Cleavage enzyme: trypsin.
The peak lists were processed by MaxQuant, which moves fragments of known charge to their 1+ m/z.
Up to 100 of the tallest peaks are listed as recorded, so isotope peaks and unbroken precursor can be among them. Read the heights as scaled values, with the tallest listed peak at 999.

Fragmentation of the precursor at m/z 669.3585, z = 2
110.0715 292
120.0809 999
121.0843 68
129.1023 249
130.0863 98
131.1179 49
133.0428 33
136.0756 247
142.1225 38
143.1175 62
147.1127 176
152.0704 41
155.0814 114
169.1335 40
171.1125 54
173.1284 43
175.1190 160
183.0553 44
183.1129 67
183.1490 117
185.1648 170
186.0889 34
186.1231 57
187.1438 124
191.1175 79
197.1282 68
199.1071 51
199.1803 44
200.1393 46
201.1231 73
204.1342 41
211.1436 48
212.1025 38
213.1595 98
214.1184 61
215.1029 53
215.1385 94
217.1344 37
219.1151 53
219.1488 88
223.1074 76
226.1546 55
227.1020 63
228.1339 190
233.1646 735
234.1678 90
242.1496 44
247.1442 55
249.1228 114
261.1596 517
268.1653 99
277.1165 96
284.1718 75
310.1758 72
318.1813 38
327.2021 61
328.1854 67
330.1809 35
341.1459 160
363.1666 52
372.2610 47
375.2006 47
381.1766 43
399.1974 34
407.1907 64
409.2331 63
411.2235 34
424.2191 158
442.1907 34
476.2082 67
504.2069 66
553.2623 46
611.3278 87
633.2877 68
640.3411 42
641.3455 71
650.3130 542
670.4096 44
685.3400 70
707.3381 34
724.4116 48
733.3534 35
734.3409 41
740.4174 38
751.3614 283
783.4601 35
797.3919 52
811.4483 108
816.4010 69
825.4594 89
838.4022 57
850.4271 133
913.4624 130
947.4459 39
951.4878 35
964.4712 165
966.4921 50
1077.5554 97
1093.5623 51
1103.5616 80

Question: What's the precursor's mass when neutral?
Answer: It is 1336.702 Da, since (m/z − 1.00728) × 2 gives that value.

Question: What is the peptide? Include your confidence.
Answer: LFINVTPENYK, almost certain

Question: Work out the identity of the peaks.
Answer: y1 (147.1127); y2 (310.1758); y3 (424.2191); y4 (553.2623); y5 (650.3130); y6 (751.3614); y7 (850.4271); y8 (964.4712); y9 (1077.5554); b2 (261.1596); y1-H2O (129.1023); y1-NH3 (130.0863); y3-NH3 (407.1907); y5-NH3 (633.2877); y6-H2O (733.3534); y6-NH3 (734.3409); y8-NH3 (947.4459); a2 (233.1646); internal TP-CO (171.1125); internal VT-CO (173.1284); internal VT-H2O (183.1129); internal NV-CO (186.1231); internal TP (199.1071); internal IN-CO (200.1393); internal VT (201.1231); internal NV (214.1184); internal PE (227.1020); internal IN (228.1339); internal INV (327.2021); internal PEN (341.1459); internal FIN (375.2006); internal TPEN (442.1907); internal PENY (504.2069); imm(F) (120.0809); imm(Y) (136.0756); imm(F) M+1 (121.0843); a2 M+1 (234.1678)